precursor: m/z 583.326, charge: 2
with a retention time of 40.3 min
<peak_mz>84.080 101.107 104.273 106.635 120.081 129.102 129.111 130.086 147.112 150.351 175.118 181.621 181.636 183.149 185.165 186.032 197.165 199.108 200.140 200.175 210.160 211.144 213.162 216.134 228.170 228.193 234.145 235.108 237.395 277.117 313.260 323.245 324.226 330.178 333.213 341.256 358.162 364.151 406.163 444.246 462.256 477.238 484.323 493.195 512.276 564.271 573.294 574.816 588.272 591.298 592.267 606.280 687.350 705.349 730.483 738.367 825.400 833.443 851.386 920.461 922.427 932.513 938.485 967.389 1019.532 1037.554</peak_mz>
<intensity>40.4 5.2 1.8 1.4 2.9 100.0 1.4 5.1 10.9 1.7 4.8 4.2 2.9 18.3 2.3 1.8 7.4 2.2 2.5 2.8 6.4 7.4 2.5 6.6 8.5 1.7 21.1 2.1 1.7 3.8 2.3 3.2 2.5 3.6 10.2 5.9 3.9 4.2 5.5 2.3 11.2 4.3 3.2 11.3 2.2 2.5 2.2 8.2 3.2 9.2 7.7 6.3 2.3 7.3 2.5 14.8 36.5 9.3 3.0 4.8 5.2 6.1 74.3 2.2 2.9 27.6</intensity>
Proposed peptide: KVLSFEEVSK, probability 0.99
Modified residues: none
Elemental formula: C53H88N12O17
Theoretical neutral mass: 1164.6390 Da
Cleavages seen: 9 of 9
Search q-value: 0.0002
Species: Arabidopsis thaliana
Precursor neutral mass: 1164.637 Da
Peaks accounted for:
Imm-K-NH3 84.080
a1 101.107
Imm-F 120.081
y1-H2O 129.102
y1-NH3 130.086
y1 147.112
internal VL-CO 185.165
a2 200.175
b2-H2O 210.160
b2-NH3 211.144
internal VL 213.162
y2-H2O 216.134
b2 228.170
y2 234.145
internal SF 235.108
internal FE 277.117
a3 313.260
b3-H2O 323.245
b3-NH3 324.226
y3 333.213
b3 341.256
internal EEV 358.162
internal SFE 364.151
internal FEE 406.163
y4-H2O 444.246
y4 462.256
internal LSFE 477.238
internal SFEE 493.195
y5-H2O 573.294
parent-NH3++ 574.816
y5 591.298
y6 738.367
y7 825.400
b7 833.443
b8 932.513
y8 938.485
b9 1019.532
y9 1037.554

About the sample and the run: The sample is from Arabidopsis thaliana. Proteins were cut into peptides with trypsin. Instrument = Orbitrap Fusion; fragmentation = HCD.